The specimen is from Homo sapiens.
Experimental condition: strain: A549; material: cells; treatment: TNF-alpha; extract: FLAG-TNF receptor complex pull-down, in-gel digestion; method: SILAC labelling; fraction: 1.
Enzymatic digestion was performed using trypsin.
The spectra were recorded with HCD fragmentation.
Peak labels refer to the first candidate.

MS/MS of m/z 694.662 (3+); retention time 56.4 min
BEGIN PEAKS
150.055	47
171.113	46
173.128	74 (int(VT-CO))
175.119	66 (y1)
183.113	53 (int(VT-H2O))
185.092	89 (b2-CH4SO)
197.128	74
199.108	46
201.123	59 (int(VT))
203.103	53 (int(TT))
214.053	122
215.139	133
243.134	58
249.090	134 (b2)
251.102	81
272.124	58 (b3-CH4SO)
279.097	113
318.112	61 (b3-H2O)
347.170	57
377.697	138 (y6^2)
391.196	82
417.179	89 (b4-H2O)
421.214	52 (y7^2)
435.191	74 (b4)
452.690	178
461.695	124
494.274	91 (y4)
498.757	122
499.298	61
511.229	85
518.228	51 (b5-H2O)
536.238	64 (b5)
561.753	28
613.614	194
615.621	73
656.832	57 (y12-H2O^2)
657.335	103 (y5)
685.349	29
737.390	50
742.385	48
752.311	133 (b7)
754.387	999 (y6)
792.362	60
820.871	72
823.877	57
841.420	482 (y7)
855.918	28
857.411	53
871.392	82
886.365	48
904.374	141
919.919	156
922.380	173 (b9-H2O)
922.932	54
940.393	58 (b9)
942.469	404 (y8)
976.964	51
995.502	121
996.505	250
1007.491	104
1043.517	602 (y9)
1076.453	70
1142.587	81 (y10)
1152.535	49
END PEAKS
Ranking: {"TM[Oxidation]SVTTDSTVTTSPYAFTR": "99%"}
PTMs: oxidation on M2; Formula: C88H140N22O34S; Theoretical neutral mass: 2080.9623 Da; Explained intensity: 57%; Protein: Methylcytosine dioxygenase TET2 (TET2, Q6N021); Position in protein: 1975-1993; Order not shown by the fragments: T1-M2, S3-V4, T6-D7, S8-T9, A16-T18